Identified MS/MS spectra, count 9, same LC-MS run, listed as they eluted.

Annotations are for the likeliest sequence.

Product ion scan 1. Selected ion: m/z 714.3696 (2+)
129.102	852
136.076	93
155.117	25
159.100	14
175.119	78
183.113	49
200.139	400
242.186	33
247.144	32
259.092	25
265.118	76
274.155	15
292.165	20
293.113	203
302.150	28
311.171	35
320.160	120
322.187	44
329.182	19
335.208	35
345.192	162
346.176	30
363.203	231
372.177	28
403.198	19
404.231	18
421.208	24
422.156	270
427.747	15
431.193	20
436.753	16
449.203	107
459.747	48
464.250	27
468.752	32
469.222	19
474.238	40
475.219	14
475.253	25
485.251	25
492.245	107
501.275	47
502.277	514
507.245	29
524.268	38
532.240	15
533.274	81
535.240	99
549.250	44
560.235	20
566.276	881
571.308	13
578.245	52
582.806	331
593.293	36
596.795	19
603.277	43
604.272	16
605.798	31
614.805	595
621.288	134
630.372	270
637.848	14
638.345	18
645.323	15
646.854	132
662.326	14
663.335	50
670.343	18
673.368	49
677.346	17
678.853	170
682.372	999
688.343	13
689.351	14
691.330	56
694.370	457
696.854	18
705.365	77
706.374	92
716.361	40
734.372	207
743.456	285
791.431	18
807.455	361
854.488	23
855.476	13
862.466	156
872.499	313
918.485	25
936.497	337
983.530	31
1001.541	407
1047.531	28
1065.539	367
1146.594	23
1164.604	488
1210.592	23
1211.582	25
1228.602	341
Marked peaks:
precursor-CH4SO^2	682.372
y4	566.276
y9^2	614.805
y4-CH4SO	502.277
y9-CH4SO	1164.604
y5	694.370
y8-CH4SO	1001.541
b2	200.139
y8	1065.539
y6	807.455
y9	1228.602
y7	936.497
y9-CH4SO^2	582.806
y7-CH4SO	872.499
y6-CH4SO	743.456
int YEE	422.156
y5-CH4SO	630.372
b3	363.203
b6	734.372
int YE	293.113
y10^2	678.853
b3-H2O	345.192
b7	862.466
b5	621.288
y10-CH4SO^2	646.854
b4	492.245
int YEEL	535.240
immonium Y	136.076
a6	706.374
y8^2	533.274
y1	175.119
precursor-H2O^2	705.365
int YE-CO	265.118
b2-NH3	183.113
y7-H2O^2	459.747
y8-CH4SO^2	501.275
y2	322.187
y4-NH3	549.250
b5-H2O	603.277
b4-H2O	474.238
b6-H2O	716.361
y8-H2O^2	524.268
a5	593.293
a3	335.208
int LK	242.186
y7^2	468.752
y9-H2O^2	605.798
b3-NH3	346.176
y8-H2O	1047.531
int EEL	372.177
a4	464.250
y9-NH3	1211.582
int EE	259.092
y7-H2O	918.485
int KYE	421.208
y9-H2O	1210.592
int KY	292.165
int KYE-H2O	403.198
y3	469.222
y6^2	404.231
y10-NH3^2	670.343
y5-NH3	677.346
y7-CH4SO^2	436.753
b4-NH3	475.219
Best match: AKYEELKPM[Oxidation]FR
Chance of being right: 0.99
Error: -2.3 ppm
Observed mass: 1426.725 Da

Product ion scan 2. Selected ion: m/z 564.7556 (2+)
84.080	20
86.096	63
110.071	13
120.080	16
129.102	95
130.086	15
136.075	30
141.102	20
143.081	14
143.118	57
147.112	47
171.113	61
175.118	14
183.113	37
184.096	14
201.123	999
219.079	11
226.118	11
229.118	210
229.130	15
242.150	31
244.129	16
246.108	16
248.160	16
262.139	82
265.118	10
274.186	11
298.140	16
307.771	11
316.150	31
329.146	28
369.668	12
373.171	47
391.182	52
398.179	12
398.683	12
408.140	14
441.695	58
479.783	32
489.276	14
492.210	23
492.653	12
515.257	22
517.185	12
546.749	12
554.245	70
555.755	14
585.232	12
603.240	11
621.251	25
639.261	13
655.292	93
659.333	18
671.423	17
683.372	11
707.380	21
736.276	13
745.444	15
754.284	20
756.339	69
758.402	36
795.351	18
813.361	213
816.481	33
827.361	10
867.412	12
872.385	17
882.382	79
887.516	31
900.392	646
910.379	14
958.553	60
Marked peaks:
a2	201.123
y8	900.392
y7	813.361
b2	229.118
y1-H2O	129.102
y5	655.292
y2	262.139
y8-H2O	882.382
y4	554.245
y6	756.339
immonium L/I	86.096
y8-H2O^2	441.695
y3	391.182
y1	147.112
b4	373.171
b3	316.150
immonium Y	136.075
immonium K-NH3	84.080
y7-H2O	795.351
b3-H2O	298.140
y2-H2O	244.129
int SGT	246.108
y1-NH3	130.086
int YED	408.140
precursor-H2O^2	555.755
y7-H2O^2 isotope	398.683
y7-H2O^2	398.179
y6-H2O^2	369.668
int TY	265.118
Best match: DLSGTTYEDK
Chance of being right: 0.99
Error: -1.4 ppm
Observed mass: 1127.497 Da

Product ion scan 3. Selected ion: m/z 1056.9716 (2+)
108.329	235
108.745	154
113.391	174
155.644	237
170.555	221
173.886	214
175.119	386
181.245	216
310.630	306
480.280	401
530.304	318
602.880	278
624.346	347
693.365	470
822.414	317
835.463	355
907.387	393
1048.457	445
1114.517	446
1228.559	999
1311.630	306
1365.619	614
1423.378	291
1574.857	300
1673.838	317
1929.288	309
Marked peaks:
y10	1228.559
y11	1365.619
y6	693.365
y9	1114.517
precursor-NH3^2	1048.457
y1	175.119
y5	530.304
y7	822.414
Best match: GLEGYNNHNYEEYGVQAR
Chance of being right: 0.90
Error: -0.5 ppm
Observed mass: 2111.929 Da

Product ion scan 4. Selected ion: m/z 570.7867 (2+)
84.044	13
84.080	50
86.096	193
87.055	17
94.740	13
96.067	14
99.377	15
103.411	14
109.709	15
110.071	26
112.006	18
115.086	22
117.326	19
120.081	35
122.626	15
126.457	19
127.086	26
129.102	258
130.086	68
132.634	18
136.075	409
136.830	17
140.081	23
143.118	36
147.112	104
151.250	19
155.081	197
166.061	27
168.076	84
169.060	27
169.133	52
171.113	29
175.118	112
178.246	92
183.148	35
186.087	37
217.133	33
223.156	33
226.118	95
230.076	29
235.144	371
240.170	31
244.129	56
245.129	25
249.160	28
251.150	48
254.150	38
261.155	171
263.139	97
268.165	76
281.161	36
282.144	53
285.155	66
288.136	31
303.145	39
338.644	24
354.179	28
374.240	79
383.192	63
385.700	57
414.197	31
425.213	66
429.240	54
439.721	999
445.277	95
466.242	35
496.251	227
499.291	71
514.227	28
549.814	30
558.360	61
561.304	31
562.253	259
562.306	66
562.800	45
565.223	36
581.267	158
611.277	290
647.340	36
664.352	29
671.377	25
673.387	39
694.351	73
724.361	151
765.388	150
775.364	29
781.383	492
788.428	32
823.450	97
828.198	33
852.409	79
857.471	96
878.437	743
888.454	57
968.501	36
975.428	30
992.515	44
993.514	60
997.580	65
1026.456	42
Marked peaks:
y8^2	439.721
y8	878.437
y7	781.383
immonium Y	136.075
a2	235.144
y5	611.277
y4	496.251
int PG	155.081
immonium L/I	86.096
y6	724.361
y1	175.118
b2	263.139
int PGI	268.165
y3	425.213
int PGID	383.192
int GI-CO	143.118
int GI	171.113
int PG-CO	127.086
b2-H2O	245.129
Best match: VYPGIDASYR
Chance of being right: 0.99
Error: -2.0 ppm
Observed mass: 1139.559 Da

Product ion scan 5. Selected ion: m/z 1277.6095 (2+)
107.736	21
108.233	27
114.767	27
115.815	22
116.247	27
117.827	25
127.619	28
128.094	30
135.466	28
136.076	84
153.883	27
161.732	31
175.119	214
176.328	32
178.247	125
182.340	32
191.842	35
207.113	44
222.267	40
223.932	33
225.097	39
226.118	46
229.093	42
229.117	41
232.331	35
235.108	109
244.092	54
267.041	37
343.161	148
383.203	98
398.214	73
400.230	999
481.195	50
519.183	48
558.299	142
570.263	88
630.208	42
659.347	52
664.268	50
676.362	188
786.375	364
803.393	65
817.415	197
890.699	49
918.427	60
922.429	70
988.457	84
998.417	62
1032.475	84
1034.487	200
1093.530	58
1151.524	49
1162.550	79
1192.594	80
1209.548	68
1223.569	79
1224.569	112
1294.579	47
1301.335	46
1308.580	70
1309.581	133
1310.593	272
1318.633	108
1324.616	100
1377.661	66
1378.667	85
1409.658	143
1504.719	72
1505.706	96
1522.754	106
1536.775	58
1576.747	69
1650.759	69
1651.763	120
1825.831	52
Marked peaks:
y3	400.230
y1	175.119
y8	817.415
y5	558.299
y12 isotope	1224.569
b2	235.108
y13	1324.616
y3-NH3	383.203
immonium Y	136.076
y12	1223.569
y15	1536.775
y6	659.347
a2	207.113
Best match: YAVDNNNNLLVTGYADSATGTPQR
Chance of being right: 0.90
Error: -2.0 ppm
Observed mass: 2553.204 Da

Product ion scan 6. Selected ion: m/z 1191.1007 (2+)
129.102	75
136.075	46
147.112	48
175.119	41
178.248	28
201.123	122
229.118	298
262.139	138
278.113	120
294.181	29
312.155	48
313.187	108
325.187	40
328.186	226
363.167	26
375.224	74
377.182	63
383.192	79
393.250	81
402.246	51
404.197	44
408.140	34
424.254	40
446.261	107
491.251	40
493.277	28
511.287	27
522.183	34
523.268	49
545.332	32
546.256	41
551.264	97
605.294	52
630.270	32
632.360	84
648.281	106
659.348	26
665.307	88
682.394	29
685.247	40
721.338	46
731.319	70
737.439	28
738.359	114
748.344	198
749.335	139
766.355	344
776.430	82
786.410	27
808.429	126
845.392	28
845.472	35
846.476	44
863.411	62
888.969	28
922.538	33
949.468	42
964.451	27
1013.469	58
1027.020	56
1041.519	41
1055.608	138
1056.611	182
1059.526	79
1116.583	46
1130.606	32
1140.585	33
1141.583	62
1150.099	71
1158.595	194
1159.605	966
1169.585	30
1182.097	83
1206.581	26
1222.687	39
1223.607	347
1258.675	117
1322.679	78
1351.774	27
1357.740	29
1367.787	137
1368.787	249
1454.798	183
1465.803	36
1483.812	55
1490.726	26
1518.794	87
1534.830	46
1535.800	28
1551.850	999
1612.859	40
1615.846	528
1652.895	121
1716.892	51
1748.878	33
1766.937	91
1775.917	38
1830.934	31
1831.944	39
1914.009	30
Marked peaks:
y14-CH4SO	1551.850
y10-CH4SO	1159.605
y14	1615.846
y10	1223.607
b7	766.355
b7-H2O	748.344
b11	1158.595
y13-CH4SO	1454.798
b7-NH3	749.335
y14^2	808.429
y15-CH4SO	1652.895
y11-CH4SO	1258.675
a7	738.359
b6-NH3	648.281
b5	551.264
y16-CH4SO	1766.937
b6	665.307
y13	1518.794
precursor-H2O^2	1182.097
y14-CH4SO^2	776.430
int PPVV	393.250
b10	1059.526
y11	1322.679
b8	863.411
y8	1013.469
y15	1716.892
y3	402.246
a5	523.268
immonium Y	136.075
b4	404.197
y8-CH4SO	949.468
y1	175.119
b10-H2O	1041.519
y16 isotope	1831.944
b11-H2O	1140.585
a11	1130.606
y16	1830.934
y17-CH4SO	1914.009
int PPV	294.181
y12-CH4SO	1357.740
b8-H2O	845.392
y7-CH4SO	786.410
y10-NH3	1206.581
int FNT	363.167
Best match: KGSMFNTPPVVPIYTAM[Oxidation]ENLR
Chance of being right: 0.99
Error: -2.1 ppm
Protein: Phosphoserine aminotransferase (serC, A0A2D3L5L3)
Observed mass: 2380.187 Da
Probable second peptide in the scan: DIVYNYEDPSKPINVSVAIDK, 2+, precursor 1190.10. Ions: y1 147.112, b2 229.118, y2 262.139, b3 328.186, y3 375.224, y4 446.261, b4 491.251, y5 545.332, b5 605.294, y6 632.360, y8 845.472, y10 1055.608, y13 1367.787

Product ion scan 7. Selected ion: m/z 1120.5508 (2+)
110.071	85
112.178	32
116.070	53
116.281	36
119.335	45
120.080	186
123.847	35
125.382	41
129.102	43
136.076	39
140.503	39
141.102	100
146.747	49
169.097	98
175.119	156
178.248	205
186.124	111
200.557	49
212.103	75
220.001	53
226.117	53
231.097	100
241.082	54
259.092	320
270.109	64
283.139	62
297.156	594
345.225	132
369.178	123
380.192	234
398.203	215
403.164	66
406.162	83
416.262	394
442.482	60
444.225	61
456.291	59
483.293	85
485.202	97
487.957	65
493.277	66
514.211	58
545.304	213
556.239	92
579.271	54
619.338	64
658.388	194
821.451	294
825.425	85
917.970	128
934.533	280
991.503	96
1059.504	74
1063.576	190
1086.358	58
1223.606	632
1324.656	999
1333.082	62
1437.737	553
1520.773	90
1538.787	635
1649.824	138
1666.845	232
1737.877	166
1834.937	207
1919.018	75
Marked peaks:
y11	1324.656
y13	1538.787
y10	1223.606
int PAQ	297.156
y12	1437.737
y4	416.262
b2	259.092
y7	821.451
y8	934.533
y14	1666.845
int PAQT	398.203
y5	545.304
y16	1834.937
y6	658.388
y9	1063.576
immonium F	120.080
y15	1737.877
y1	175.119
y14-NH3	1649.824
y3	345.225
y16^2	917.970
a2	231.097
int PA-CO	141.102
int PA	169.097
b4-H2O	485.202
y17^2	991.503
b5-H2O	556.239
y13-H2O	1520.773
b3	406.162
int C[Carbamidomethyl]EL	403.164
int FPAQ	444.225
b2-H2O	241.082
immonium Y	136.076
Best match: EEFPAQTLTC[Carbamidomethyl]ELYLEAGIR
Chance of being right: 0.99
Error: +1.8 ppm
Observed mass: 2239.087 Da

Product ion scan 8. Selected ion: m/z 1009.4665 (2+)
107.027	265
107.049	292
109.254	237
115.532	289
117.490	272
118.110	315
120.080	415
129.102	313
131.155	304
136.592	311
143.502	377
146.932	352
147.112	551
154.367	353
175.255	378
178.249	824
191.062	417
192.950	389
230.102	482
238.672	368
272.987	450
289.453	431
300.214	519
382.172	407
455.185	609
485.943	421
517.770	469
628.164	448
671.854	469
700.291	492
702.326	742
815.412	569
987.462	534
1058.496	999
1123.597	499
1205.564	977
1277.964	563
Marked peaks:
y9	1058.496
y10	1205.564
y5	702.326
y6	815.412
y1	147.112
y8	987.462
b9	700.291
immonium F	120.080
y1-H2O	129.102
Best match: AGAGGDEAALFAGDIFNMYK
Chance of being right: 0.90
Error: -3.3 ppm
Protein: Peptide chain release factor 1 (prfA, A0A0H5B103)
Observed mass: 2016.918 Da

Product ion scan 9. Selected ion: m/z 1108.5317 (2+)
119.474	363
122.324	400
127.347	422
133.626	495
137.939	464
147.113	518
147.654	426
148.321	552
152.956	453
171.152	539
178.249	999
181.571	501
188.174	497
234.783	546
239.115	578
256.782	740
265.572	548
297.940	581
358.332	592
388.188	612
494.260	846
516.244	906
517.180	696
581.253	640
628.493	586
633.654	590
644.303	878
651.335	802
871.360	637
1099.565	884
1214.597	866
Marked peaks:
b4	516.244
y9	1099.565
b5	644.303
y10	1214.597
y5	651.335
b3	388.188
y1	147.113
Best match: [Gln->pyro-Glu]-QYLQQMNIDTAYIDEFIK
Chance of being right: 0.90
Error: -0.8 ppm
Observed mass: 2215.049 Da

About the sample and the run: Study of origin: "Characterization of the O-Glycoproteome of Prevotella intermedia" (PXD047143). Organism: Prevotella intermedia ATCC 25611 = DSM 20706. Experimental condition: strain: ATCC 25611. Peptides were produced with trypsin as the protease. Instrument used: Orbitrap Fusion Lumos.